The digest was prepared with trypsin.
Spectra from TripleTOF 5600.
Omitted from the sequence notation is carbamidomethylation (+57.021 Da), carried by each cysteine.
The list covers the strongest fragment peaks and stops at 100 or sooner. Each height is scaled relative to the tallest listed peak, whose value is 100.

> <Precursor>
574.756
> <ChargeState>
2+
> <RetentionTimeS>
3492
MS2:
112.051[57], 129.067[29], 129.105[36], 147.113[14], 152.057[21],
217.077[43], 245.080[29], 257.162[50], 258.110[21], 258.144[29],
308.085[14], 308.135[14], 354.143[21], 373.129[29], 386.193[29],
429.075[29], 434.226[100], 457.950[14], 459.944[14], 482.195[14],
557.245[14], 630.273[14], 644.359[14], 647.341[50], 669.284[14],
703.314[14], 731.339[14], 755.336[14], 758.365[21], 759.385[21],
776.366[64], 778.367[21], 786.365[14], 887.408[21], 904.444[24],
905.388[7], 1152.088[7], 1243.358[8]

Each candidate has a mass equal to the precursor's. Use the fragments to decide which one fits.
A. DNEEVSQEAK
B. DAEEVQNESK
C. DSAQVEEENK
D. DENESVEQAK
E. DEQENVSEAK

Select E (DEQENVSEAK).

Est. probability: 99%
Fragment assignments:
ion	m/z
y1-H2O	129.105
y1	147.113
b2	245.080
y5-H2O++	258.144
b3	373.129
y4	434.226
y6	647.341
y7-H2O	758.365
y7	776.366
y8-NH3	887.408
y8	904.444